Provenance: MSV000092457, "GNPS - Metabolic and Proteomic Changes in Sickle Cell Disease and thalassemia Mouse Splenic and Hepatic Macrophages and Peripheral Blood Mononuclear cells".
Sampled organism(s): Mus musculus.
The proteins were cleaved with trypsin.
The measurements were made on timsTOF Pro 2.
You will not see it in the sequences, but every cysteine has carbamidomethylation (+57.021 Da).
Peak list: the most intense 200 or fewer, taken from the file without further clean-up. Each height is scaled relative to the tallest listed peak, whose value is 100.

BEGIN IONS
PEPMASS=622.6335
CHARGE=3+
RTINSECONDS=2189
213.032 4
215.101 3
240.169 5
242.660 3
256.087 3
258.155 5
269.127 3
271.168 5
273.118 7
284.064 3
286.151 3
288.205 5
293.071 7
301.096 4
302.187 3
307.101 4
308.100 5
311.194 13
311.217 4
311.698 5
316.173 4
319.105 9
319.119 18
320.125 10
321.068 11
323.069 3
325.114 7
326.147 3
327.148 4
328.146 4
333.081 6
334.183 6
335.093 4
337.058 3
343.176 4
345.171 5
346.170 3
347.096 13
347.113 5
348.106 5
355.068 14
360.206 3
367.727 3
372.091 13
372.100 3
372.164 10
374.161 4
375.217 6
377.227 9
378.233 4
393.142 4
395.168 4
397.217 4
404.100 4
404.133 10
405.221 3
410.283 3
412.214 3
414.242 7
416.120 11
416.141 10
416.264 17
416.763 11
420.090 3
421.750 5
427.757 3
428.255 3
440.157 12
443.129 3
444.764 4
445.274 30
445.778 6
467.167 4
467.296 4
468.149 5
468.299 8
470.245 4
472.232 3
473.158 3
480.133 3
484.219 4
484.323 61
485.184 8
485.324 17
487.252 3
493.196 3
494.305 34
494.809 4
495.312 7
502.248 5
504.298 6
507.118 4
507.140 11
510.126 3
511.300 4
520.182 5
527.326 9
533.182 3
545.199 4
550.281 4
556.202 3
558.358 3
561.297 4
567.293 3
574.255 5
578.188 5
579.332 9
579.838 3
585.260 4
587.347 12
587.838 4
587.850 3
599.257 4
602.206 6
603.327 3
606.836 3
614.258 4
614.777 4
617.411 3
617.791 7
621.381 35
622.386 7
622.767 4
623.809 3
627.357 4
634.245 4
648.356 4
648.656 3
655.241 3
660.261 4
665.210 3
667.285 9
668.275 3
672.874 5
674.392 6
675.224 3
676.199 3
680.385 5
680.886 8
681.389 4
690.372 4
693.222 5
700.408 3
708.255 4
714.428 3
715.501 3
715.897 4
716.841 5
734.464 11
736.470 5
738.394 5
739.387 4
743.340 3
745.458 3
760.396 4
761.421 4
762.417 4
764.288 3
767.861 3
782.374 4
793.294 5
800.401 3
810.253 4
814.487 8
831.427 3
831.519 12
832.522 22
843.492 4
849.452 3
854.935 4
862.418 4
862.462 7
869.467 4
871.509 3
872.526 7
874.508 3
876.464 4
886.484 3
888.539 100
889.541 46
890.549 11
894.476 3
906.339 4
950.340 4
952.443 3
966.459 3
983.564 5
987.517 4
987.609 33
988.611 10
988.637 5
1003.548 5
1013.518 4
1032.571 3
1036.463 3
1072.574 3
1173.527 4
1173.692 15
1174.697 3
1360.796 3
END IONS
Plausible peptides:
1. DACCWWVGPLHPVIR (confidence 0.99)
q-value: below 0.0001
Protein match: Cytochrome P450 4F3 (Cyp4f3, Q99N16)
Taxon: Mus musculus
Neutral mass: 1864.879 Da
Order not fixed by the main ion series: D1-C3, P12-V13, I14-R15
Assignments: 288.205 is y2, 484.323 is y4, 311.194 is y5^2, 734.464 is y6, 831.519 is y7, 416.264 is y7^2, 888.539 is y8, 987.609 is y9, 494.305 is y9^2, 1173.692 is y10, 587.347 is y10^2, 680.385 is y11^2, 760.396 is y12^2, 347.096 is b3, 507.140 is b4, 693.222 is b5, 467.296 is y4-NH3, 814.487 is y7-NH3, 871.509 is y8-NH3, 319.105 is a3, 293.071 is CC-CO internal, 321.068 is CC internal, 343.176 is WVG internal, 405.221 is GPLH internal, 472.232 is WWV internal, 578.188 is ACCW internal, 311.698 is y5^2 iso1, 416.763 is y7^2 iso1, 485.324 is y4 iso1, 494.809 is y9^2 iso1, 587.850 is y10^2 iso1, 889.541 is y8 iso1, 890.549 is y8 iso2, 988.611 is y9 iso1, 1174.697 is y10 iso1